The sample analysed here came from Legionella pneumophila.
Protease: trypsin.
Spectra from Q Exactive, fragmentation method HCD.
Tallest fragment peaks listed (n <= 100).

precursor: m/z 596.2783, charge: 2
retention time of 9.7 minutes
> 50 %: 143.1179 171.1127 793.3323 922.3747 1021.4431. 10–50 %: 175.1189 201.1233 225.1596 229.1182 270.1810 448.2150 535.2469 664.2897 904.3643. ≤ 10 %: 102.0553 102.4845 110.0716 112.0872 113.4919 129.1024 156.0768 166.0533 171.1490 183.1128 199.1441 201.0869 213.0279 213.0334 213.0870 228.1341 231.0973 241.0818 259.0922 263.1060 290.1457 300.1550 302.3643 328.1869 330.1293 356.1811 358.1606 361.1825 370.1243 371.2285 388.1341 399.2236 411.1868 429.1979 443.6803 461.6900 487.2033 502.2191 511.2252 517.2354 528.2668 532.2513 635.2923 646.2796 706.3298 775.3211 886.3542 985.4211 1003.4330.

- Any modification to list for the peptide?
  No, nothing to report.

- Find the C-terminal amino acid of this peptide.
  It is arginine (R).

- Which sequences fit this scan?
  AVVEEESSADR - very strong

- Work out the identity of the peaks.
  102.0553,imm(E)
112.0872,imm(R-NH3)
143.1179,a2
171.1127,b2
171.1490,internal-VV-CO
175.1189,y1
199.1441,internal-VV
201.1233,internal-VE-CO
229.1182,internal-VE
231.0973,internal-EE-CO
241.0818,internal-EE-H2O
259.0922,internal-EE
270.1810,b3
290.1457,y2
328.1869,internal-VVE
358.1606,internal-VEE
361.1825,y3
370.1243,internal-EEE-H2O
371.2285,a4
388.1341,internal-EEE
399.2236,b4
448.2150,y4
461.6900,y8++
487.2033,internal-VEEE
502.2191,y9-H2O++
511.2252,y9++
517.2354,y5-H2O
528.2668,b5
535.2469,y5
646.2796,y6-H2O
664.2897,y6
775.3211,y7-H2O
793.3323,y7
904.3643,y8-H2O
922.3747,y8
1003.4330,y9-H2O
1021.4431,y9

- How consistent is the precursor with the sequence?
  Theoretical m/z = 596.2780, thus error = +0.5 ppm.

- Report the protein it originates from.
  30S ribosomal protein S1 (rpsA, A0A0C9PEH3), residues 172 to 182 (not unique: other genes encoding it, 1).

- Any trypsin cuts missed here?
  Missed cleavages: none.

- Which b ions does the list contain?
  b2, b3, b4 and b5.